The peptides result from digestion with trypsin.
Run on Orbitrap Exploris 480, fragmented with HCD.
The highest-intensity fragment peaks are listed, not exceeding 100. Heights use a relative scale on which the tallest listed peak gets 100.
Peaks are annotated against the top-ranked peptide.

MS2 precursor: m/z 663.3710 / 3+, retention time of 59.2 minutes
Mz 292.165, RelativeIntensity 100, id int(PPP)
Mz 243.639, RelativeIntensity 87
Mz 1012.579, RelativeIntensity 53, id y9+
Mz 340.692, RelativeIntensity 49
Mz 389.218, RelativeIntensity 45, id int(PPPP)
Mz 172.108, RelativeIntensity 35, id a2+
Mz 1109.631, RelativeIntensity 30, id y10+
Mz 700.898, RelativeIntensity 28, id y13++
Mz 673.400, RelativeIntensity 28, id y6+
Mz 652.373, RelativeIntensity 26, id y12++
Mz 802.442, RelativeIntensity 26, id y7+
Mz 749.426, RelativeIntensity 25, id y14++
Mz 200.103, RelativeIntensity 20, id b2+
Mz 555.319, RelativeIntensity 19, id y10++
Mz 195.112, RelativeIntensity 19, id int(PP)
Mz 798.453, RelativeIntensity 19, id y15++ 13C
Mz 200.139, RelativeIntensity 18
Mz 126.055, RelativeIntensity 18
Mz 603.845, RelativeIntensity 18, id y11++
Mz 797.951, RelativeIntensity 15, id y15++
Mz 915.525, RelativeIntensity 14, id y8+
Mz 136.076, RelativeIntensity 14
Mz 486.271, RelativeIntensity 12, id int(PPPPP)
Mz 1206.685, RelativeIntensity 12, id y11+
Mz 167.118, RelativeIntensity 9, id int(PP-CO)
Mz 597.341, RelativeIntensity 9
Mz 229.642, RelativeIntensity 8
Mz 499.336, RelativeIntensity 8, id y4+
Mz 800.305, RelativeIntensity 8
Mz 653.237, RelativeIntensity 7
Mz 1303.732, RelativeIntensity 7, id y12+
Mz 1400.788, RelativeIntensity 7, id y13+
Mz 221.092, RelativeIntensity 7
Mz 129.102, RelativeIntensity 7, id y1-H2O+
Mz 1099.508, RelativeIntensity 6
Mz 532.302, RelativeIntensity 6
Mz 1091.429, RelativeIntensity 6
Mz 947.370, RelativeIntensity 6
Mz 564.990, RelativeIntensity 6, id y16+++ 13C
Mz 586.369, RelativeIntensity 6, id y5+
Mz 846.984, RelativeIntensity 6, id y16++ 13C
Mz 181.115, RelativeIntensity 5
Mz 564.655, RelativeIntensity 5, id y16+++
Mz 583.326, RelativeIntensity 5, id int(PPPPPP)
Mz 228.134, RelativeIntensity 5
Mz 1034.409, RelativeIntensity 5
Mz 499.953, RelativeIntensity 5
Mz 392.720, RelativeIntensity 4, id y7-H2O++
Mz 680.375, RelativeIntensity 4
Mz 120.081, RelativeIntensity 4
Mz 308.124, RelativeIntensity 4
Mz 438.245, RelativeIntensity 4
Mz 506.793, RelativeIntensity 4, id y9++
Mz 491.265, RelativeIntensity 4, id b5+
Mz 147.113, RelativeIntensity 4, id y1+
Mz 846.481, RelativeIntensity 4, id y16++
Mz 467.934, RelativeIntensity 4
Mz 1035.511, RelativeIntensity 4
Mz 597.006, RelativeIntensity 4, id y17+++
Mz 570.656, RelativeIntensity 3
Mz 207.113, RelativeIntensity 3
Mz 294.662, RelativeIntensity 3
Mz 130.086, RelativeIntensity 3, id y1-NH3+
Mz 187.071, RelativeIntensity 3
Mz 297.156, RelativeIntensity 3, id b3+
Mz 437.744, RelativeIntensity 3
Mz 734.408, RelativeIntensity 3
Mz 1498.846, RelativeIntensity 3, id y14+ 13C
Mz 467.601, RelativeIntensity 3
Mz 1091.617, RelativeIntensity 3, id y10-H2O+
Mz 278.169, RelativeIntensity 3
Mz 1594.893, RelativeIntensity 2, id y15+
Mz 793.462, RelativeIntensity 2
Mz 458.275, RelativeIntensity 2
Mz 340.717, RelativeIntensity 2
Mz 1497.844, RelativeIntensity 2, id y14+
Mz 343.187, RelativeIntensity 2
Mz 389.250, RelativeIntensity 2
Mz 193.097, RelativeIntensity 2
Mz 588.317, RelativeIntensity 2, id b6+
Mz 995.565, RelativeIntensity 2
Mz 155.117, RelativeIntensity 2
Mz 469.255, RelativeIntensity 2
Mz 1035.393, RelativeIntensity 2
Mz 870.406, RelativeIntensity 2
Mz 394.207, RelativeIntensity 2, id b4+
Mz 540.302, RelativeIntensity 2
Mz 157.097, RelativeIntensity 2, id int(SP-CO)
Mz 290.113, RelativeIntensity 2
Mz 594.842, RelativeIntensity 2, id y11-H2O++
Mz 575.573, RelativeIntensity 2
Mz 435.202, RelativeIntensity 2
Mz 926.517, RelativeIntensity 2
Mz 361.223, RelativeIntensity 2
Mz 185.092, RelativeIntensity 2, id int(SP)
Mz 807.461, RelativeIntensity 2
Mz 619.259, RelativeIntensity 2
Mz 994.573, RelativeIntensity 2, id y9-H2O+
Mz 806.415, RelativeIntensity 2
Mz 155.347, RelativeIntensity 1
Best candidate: [Carbamidomethyl]-AAPPPPPPPPPLESSPRVK [moderate]